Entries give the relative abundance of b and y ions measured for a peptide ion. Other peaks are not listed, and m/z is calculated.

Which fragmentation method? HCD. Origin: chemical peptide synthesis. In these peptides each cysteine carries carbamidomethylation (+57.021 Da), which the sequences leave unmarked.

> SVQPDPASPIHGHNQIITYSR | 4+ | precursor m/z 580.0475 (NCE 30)
• 896.460 → 1.00 [b17 2+]
• 895.968 → 0.87 [y16 2+]
• 597.976 → 0.81 [b17 3+]
• 597.648 → 0.76 [y16 3+]
• 768.408 → 0.46 [y13 2+]
• 639.346 → 0.40 [y5]
• 187.108 → 0.36 [b2]
• 811.924 → 0.34 [y14 2+]
• 526.262 → 0.32 [y4]
• 663.339 → 0.25 [y11 2+]
• 668.341 → 0.22 [y18 3+]
• 847.442 → 0.19 [y15 2+]
• 315.166 → 0.18 [b3]
• 752.430 → 0.13 [y6]
• 594.810 → 0.10 [y10 2+]
• 953.482 → 0.09 [y17 2+]
• 994.532 → 0.08 [y8]
• 880.489 → 0.07 [y7]
• 1188.612 → 0.07 [y10]
• 425.214 → 0.06 [y3]
• 175.119 → 0.03 [y1]
• 635.990 → 0.03 [y17 3+]
• 719.881 → 0.03 [y12 2+]
• 1131.591 → 0.03 [y9]
• 320.177 → 0.02 [y5 2+]
• 560.281 → 0.02 [b16 3+]
• 566.299 → 0.02 [y9 2+]

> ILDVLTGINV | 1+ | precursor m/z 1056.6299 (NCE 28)
• 712.424 → 1.00 [b7]
• 441.271 → 0.77 [b4]
• 342.202 → 0.43 [b3]
• 825.508 → 0.43 [b8]
• 554.355 → 0.36 [b5]
• 503.282 → 0.33 [y5]
• 655.403 → 0.26 [b6]
• 616.366 → 0.22 [y6]
• 232.129 → 0.21 [y2]
• 227.175 → 0.09 [b2]
• 939.551 → 0.09 [b9]
• 345.213 → 0.04 [y3]
• 402.235 → 0.03 [y4]
• 715.435 → 0.02 [y7]

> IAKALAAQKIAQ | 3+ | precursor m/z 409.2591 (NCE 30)
• 147.076 → 1.00 [y1]
• 459.293 → 0.97 [y4]
• 384.261 → 0.95 [b4]
• 218.114 → 0.71 [y2]
• 587.351 → 0.68 [y5]
• 185.128 → 0.67 [b2]
• 568.382 → 0.61 [b6]
• 658.388 → 0.61 [y6]
• 556.843 → 0.40 [y11 2+]
• 313.223 → 0.39 [b3]
• 497.345 → 0.37 [b5]
• 729.425 → 0.35 [y7]
• 767.477 → 0.30 [b8]
• 913.547 → 0.29 [y9]
• 895.572 → 0.26 [b9]
• 521.324 → 0.24 [y10 2+]
• 842.509 → 0.21 [y8]
• 639.419 → 0.20 [b7]
• 448.290 → 0.15 [b9 2+]
• 284.694 → 0.13 [b6 2+]
• 331.198 → 0.09 [y3]

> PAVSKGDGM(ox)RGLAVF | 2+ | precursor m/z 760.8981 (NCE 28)
• 678.359 → 1.00 [b14 2+]
• 628.824 → 0.46 [b13 2+]
• 1038.504 → 0.32 [y10]
• 169.097 → 0.31 [b2]
• 268.166 → 0.26 [b3]
• 676.853 → 0.18 [y13 2+]
• 593.306 → 0.17 [b12 2+]
• 483.293 → 0.16 [b5]
• 1253.631 → 0.16 [y12]
• 655.341 → 0.14 [b7]
• 355.198 → 0.13 [b4]
• 627.319 → 0.13 [y12 2+]
• 712.362 → 0.12 [b8]
• 866.455 → 0.12 [y8]
• 1166.599 → 0.07 [y11]
• 583.803 → 0.04 [y11 2+]
• 981.482 → 0.04 [y9]
• 265.155 → 0.03 [y2]
• 540.314 → 0.03 [b6]
• 166.086 → 0.02 [y1]
• 508.253 → 0.02 [b10 2+]
• 662.398 → 0.02 [y6]
• 1185.604 → 0.02 [b12]
• 1256.642 → 0.02 [b13]
• 1352.699 → 0.02 [y13]

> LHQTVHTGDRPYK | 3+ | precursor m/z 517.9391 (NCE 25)
• 651.333 → 1.00 [y11 2+]
• 251.150 → 0.47 [b2]
• 358.696 → 0.16 [b6 2+]
• 587.304 → 0.16 [y10 2+]
• 836.426 → 0.16 [y7]
• 487.246 → 0.11 [y8 2+]
• 719.863 → 0.11 [y12 2+]
• 735.378 → 0.11 [y6]
• 379.209 → 0.05 [b3]
• 409.219 → 0.05 [b7 2+]
• 418.717 → 0.05 [y7 2+]

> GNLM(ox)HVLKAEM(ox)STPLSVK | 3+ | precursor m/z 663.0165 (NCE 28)
• 778.429 → 1.00 [y14 2+]
• 147.113 → 0.71 [y1]
• 660.366 → 0.49 [y12 2+]
• 709.900 → 0.49 [y13 2+]
• 731.430 → 0.48 [y7]
• 781.403 → 0.48 [b7]
• 851.947 → 0.48 [y15 2+]
• 285.156 → 0.43 [b3]
• 543.350 → 0.41 [y5]
• 555.292 → 0.39 [b10 2+]
• 878.465 → 0.34 [y8]
• 603.824 → 0.31 [y11 2+]
• 1078.545 → 0.30 [y10]
• 668.318 → 0.26 [b6]
• 490.771 → 0.25 [b9 2+]
• 722.850 → 0.25 [b13 2+]
• 172.072 → 0.23 [b2]
• 871.434 → 0.21 [b16 2+]
• 908.489 → 0.13 [y16 2+]
• 246.181 → 0.10 [y2]
• 455.252 → 0.10 [b8 2+]
• 1007.508 → 0.10 [y9]
• 333.213 → 0.08 [y3]
• 432.191 → 0.08 [b4]
• 909.497 → 0.08 [b8]
• 539.776 → 0.07 [y10 2+]

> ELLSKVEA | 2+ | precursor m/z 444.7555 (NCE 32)
• 533.293 → 1.00 [y5]
• 646.377 → 0.41 [y6]
• 446.261 → 0.29 [y4]
• 243.134 → 0.25 [b2]
• 318.166 → 0.12 [y3]
• 323.692 → 0.08 [y6 2+]
• 219.098 → 0.05 [y2]
• 670.413 → 0.02 [b6]
• 759.461 → 0.02 [y7]
• 356.218 → 0.01 [b3]
• 443.250 → 0.01 [b4]

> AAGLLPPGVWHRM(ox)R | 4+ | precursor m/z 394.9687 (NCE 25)
• 527.772 → 1.00 [y8 2+]
• 576.298 → 0.55 [y9 2+]
• 384.535 → 0.30 [y9 3+]
• 313.187 → 0.18 [b4]
• 479.245 → 0.13 [y7 2+]
• 426.271 → 0.12 [b5]
• 200.103 → 0.08 [b3]
• 143.081 → 0.07 [b2]
• 632.840 → 0.07 [y10 2+]
• 352.184 → 0.04 [y8 3+]
• 175.119 → 0.02 [y1]
• 401.200 → 0.02 [y5 2+]
• 450.735 → 0.02 [y6 2+]

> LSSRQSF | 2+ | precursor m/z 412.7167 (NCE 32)
• 711.342 → 1.00 [y6]
• 624.310 → 0.46 [y5]
• 166.086 → 0.18 [y1]
• 201.123 → 0.07 [b2]
• 537.278 → 0.04 [y4]
• 659.347 → 0.04 [b6]
• 253.118 → 0.03 [y2]
• 444.257 → 0.03 [b4]

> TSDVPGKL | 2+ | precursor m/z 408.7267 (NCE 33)
• 414.271 → 1.00 [y4]
• 304.114 → 0.26 [b3]
• 189.087 → 0.16 [b2]
• 260.197 → 0.14 [y2]
• 513.340 → 0.14 [y5]
• 317.218 → 0.10 [y3]
• 628.366 → 0.10 [y6]
• 715.398 → 0.09 [y7]
• 132.102 → 0.02 [y1]
• 207.639 → 0.01 [y4 2+]